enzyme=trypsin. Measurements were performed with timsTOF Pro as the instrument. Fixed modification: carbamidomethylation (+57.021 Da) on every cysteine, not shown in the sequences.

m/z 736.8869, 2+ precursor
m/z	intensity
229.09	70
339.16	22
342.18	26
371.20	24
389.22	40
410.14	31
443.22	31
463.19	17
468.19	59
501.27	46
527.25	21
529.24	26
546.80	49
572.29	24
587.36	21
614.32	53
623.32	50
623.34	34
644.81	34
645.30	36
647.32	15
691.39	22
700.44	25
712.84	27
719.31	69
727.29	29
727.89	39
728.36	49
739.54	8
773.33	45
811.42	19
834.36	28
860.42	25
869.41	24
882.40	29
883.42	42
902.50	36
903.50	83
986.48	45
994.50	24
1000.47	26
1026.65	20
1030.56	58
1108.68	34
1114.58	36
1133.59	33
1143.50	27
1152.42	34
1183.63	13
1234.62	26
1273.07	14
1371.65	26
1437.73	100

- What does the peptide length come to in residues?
  It has 13 residues.

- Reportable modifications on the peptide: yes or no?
  No, none to report.

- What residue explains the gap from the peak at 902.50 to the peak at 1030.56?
  A gap of 128.06 fits glutamine (Q), residue mass 128.06.

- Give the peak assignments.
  [(389.22, "y3 +VDR"), (587.36, "y5 +VV"), (700.44, "y6 +L"), (902.50, "y8 +DS"), (1030.56, "y9 +Q"), (623.32, "y11^2+ +NT"), (342.18, "b3 +LNN"), (443.22, "b4 +T"), (1183.63, "b11"), (371.20, "y3-H2O"), (1114.58, "y10-NH3"), (614.32, "y11-H2O^2+"), (869.41, "b8-NH3"), (727.89, "precursor-H2O^2+")]

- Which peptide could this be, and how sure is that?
  LNNTQDSLVVVDR
Assignment confidence: near certain
Other contenders: none found

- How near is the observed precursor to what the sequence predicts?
  The error is -2.6 ppm, given a calculated m/z of 736.8888.

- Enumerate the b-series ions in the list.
  b3, b4 and b11.